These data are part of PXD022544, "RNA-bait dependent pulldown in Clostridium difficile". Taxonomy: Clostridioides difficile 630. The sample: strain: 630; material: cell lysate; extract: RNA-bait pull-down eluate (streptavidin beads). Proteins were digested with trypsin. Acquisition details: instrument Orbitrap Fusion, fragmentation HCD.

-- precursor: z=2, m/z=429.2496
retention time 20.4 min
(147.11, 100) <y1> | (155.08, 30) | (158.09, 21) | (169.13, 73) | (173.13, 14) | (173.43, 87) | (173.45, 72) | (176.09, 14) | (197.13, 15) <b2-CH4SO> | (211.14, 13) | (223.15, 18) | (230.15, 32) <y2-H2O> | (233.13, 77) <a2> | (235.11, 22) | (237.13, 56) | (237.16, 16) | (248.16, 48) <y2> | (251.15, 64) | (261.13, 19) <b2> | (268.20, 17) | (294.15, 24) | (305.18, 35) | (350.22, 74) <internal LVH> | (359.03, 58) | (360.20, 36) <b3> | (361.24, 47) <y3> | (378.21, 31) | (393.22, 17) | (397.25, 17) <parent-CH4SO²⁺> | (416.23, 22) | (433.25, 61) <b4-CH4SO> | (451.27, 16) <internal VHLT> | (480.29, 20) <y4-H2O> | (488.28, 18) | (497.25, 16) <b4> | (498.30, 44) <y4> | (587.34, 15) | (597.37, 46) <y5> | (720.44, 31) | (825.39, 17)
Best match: M[Oxidation]LVHLTK (confident)
Cleavages seen: 5 of 6 | Protein: Tellurite associated resistance protein (CD630_16390, Q186J3) | Residues: 97-103 | Species: Clostridioides difficile | Neutral mass: 856.485 Da